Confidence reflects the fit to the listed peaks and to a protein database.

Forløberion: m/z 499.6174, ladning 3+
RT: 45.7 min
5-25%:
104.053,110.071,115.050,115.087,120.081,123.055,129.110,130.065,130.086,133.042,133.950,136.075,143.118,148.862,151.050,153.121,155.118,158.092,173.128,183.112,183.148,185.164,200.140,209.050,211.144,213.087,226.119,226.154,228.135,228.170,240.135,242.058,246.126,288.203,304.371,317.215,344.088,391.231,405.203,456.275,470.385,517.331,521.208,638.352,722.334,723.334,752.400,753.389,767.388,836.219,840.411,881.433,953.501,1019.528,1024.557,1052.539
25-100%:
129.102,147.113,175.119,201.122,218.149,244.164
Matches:
* GGLVRPGDEVSIVKA (confidence 99%)
Modifications: none
Molecular formula: C65H113N19O21
Calculated monoisotopic mass: 1495.8358 Da
Bonds covered: 7 of 14
Source protein: MOSC domain-containing protein (NITMOv2_1080, A0A0K2G966)
Position in protein: 147-161
Residues the ladder does not order: V4-D8, S11-I12, K14-A15
Peaks accounted for: 115.050 b2, 200.140 a3, 201.122 y2-NH3, 218.149 y2, 228.135 b3, 317.215 y3, 517.331 y5, 752.400 b8, 881.433 b9

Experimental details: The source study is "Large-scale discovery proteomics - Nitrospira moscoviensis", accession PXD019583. This sample is of Nitrospira moscoviensis origin. The protease here was trypsin. Acquisition was done on Q Exactive.